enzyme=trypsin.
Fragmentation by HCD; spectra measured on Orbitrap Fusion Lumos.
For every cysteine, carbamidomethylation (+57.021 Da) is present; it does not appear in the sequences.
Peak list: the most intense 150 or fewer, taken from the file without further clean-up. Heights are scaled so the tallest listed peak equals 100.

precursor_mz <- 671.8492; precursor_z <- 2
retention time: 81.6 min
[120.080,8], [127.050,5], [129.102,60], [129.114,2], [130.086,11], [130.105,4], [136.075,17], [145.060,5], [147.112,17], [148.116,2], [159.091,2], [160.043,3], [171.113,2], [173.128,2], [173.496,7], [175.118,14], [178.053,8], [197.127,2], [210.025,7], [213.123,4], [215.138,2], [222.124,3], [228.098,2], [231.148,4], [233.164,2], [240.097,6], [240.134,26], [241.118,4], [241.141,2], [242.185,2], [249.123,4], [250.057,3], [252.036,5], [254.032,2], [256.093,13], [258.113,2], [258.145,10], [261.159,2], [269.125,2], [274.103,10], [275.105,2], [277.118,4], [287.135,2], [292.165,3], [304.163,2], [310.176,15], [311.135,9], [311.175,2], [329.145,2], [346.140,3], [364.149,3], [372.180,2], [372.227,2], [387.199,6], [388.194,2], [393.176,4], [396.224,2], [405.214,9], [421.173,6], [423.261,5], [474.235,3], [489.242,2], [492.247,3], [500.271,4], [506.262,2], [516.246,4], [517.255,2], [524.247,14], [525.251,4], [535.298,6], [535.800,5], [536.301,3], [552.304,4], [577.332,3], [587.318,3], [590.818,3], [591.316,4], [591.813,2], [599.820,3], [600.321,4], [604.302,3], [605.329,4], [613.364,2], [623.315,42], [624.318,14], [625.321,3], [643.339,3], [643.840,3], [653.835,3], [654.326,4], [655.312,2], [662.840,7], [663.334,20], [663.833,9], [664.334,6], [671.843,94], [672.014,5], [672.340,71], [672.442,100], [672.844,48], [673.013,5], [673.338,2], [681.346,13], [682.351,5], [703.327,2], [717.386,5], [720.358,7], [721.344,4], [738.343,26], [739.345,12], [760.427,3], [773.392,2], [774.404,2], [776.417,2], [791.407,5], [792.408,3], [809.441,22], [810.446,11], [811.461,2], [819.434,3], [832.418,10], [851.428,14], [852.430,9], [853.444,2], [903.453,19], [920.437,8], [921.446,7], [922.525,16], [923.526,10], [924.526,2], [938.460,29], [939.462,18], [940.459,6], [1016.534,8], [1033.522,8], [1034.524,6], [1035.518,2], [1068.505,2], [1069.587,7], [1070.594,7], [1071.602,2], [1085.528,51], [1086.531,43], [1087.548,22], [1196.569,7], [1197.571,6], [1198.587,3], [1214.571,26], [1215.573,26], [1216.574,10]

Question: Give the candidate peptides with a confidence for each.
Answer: GSEFLKEELYK
P(correct): 99%
Lower-ranked matches: none

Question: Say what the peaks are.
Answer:
mz,ion
129.102,y1-H2O
809.441,y6
663.334,prec-NH3^2
136.075,Imm-Y
147.112,y1
922.525,y7
310.176,y2
681.346,y5
256.093,b3-H2O
130.086,y1-NH3
810.446,y6 iso1
274.103,b3
923.526,y7 iso1
663.833,prec-NH3^2 iso1
1033.522,b9
920.437,b8
120.080,Imm-F
1069.587,y8
662.840,prec-H2O^2
1070.594,y8 iso1
921.446,b8 iso1
421.173,b4
535.298,y8^2
387.199,b7-H2O^2
1034.524,b9 iso1
664.334,prec-NH3^2 iso2
423.261,y3
535.800,y8^2 iso1
145.060,b2
127.050,b2-H2O
682.351,y5 iso1
130.105,y1-H2O iso1
500.271,internal LKEE
393.176,a4
591.316,y9-H2O^2 iso1
552.304,y4
600.321,y9^2 iso1
516.246,b5-H2O
364.149,internal SEF
590.818,y9-H2O^2
536.301,y8^2 iso2
643.840,y10^2 iso1
643.339,y10^2
292.165,y2-H2O
599.820,y9^2
346.140,internal SEF-H2O
924.526,y7 iso2
773.392,b7-H2O
396.224,y6-H2O^2
591.813,y9-H2O^2 iso2
148.116,y1 iso1
275.105,b3 iso1
1035.518,b9 iso2
1071.602,y8 iso2
Probably mixed in: KEFSIDVGYER, charge 2, m/z 671.84; its peaks: y1 175.118, b2 258.145, y2 304.163, b3 405.214, b4 492.247, y4 524.247, b5 605.329, y5 623.315, b6 720.358, y6 738.343, y7 851.428, y8 938.460, y9 1085.528, y10 1214.571